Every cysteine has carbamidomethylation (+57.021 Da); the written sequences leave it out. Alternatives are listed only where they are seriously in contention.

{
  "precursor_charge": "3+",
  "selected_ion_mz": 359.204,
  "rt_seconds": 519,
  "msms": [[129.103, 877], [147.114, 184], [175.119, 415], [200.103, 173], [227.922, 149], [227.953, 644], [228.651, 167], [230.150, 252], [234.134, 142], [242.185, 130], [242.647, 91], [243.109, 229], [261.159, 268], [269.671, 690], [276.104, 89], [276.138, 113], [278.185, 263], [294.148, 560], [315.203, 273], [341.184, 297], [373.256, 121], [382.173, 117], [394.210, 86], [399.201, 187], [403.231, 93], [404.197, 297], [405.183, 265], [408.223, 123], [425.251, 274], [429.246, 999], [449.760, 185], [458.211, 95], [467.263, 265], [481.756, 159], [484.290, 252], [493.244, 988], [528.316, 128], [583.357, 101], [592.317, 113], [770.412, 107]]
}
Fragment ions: {"y1 +K": 147.114, "y2 +M[Oxidation]": 294.148, "y4 +AQ": 493.244, "y5 +V": 592.317, "y8(2+) +KNQ": 481.756, "b2 +LK": 242.185, "b4 +NQ": 484.290, "b4(2+)": 242.647, "b5 +V": 583.357, "y1-H2O": 129.103, "y2-CH4SO": 230.150, "y2-H2O": 276.138, "y3-H2O": 404.197, "y3-NH3": 405.183, "y4-CH4SO": 429.246, "y5-CH4SO": 528.316, "y7-CH4SO": 770.412, "y8-CH4SO(2+)": 449.760, "b4-NH3": 467.263, "b4-NH3(2+)": 234.134}
Best match: LKNQVAQM[Oxidation]K
P(correct): 99%
PTMs: oxidation on M8
Chemical formula: C45H82N14O14S
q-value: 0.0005
Source protein: C-1-tetrahydrofolate synthase, cytoplasmic (Mthfd1, A0AAX6QQE2)
Protein positions: 46-54
Neutral mass: 1074.590 Da
Residues the ladder does not order: N3-Q4, A6-Q7

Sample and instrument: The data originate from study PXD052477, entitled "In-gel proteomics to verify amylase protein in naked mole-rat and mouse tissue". Organisms in this study: Mus musculus and Heterocephalus glaber. Experimental condition: extract: in-gel tryptic digest. enzyme=trypsin. Precursors were fragmented using HCD; instrument: Orbitrap Exploris 480.